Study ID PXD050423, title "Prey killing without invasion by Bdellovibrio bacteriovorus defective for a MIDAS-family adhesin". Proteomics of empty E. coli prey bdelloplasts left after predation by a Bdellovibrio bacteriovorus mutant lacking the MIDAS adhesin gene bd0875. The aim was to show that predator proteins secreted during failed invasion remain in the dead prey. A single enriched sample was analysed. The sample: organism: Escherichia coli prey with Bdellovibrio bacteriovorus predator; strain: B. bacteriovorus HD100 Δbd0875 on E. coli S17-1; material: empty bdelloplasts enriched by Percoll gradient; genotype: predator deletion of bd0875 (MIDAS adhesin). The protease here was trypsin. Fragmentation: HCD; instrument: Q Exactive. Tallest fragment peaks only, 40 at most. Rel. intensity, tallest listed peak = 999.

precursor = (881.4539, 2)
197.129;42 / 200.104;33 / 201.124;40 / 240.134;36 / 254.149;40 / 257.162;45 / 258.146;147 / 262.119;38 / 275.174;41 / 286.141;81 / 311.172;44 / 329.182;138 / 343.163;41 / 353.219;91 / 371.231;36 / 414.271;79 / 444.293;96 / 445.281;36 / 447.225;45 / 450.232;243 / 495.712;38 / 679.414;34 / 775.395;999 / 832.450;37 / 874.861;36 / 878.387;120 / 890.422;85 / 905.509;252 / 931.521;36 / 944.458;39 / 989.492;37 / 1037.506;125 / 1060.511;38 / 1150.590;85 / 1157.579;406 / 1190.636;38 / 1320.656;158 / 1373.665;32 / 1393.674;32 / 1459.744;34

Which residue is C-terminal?
R (arginine).

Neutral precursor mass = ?
1760.893 Da, which is the difference m/z − 1.00728 multiplied by 2.

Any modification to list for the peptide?
Negative.

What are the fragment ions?
| m/z | ion |
|---|---|
| 450.232 | y4+ |
| 775.395 | y7+ +PLD |
| 890.422 | y8+ +D |
| 989.492 | y9+ +V |
| 1157.579 | y11+ +PA |
| 1320.656 | y12+ +Y |
| 329.182 | b4+ |
| 254.149 | b3-H2O+ |
| 311.172 | b4-H2O+ |
| 201.124 | internal SL |
| 240.134 | internal SLG-H2O |
| 258.146 | internal SLG |
| 286.141 | internal AVD |
| 371.231 | internal SLGI |

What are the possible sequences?
ASLGIYPAVDPLDSTSR (prob. 99%)

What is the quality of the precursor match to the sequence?
Error -0.7 ppm vs. calculated m/z 881.4545.

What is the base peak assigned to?
mz=775.395; ion=y7+; description=the last 7 residues (PLDSTSR), charge 1+

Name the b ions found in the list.
b4.

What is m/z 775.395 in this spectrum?
The ion at m/z 775.395 is y7+, corresponding to the last 7 residues (PLDSTSR), charge 1+.